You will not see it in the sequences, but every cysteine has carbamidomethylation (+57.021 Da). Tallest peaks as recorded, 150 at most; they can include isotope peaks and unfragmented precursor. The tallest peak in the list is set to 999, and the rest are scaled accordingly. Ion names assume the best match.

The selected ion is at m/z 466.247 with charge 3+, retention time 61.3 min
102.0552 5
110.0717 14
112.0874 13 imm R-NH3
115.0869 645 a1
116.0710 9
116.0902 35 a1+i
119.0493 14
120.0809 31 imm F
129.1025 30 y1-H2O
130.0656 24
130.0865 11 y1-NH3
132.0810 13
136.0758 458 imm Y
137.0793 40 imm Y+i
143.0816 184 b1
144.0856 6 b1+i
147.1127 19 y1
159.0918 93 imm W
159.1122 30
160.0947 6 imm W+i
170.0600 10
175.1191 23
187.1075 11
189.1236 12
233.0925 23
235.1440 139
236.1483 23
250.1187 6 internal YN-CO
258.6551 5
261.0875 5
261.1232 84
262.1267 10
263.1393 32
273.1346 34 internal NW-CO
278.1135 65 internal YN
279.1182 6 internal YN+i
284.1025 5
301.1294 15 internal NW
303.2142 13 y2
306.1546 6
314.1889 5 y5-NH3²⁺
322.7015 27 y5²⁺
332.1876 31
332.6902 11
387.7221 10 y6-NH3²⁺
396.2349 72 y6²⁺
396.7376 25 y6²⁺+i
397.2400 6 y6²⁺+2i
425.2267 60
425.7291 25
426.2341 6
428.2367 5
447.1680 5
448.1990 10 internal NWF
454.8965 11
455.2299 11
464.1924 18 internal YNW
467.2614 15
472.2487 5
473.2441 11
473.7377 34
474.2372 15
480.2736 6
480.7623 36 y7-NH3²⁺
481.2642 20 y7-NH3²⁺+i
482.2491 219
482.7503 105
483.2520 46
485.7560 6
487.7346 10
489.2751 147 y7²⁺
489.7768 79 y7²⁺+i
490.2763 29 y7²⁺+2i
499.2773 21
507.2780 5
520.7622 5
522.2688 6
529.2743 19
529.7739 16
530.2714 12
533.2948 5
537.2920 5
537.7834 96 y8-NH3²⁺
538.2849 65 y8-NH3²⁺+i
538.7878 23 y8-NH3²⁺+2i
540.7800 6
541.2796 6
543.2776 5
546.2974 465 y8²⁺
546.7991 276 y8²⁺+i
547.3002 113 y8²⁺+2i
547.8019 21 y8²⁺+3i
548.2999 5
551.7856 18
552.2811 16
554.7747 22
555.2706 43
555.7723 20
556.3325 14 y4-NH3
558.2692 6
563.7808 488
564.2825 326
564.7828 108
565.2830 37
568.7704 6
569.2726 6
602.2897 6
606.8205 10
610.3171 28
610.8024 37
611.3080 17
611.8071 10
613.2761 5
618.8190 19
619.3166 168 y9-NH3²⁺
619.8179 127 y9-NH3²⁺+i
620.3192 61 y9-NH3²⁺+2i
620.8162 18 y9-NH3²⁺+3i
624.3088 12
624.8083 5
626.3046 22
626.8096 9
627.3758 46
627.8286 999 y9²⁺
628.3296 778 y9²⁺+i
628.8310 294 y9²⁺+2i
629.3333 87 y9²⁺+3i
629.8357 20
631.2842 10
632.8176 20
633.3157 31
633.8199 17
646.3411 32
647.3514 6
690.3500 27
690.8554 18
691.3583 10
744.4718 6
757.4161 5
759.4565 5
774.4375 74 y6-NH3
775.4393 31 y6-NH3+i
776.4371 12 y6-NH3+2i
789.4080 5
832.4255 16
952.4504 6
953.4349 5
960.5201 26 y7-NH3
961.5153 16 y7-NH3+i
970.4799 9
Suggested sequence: (+43.01)-VYNWFANRRK (99%)
Calculated monoisotopic mass: 1395.7160 Da | Bonds covered: 7 of 9 | Order not shown by the fragments: A6-R8

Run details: The specimen is from Homo sapiens. Recorded for this sample: strain: U2OS; treatment: untreated; time: 0 h; extract: His10-SUMO-2 conjugate purification (denaturing). The protein sample was treated with trypsin for digestion. Fragmented using HCD.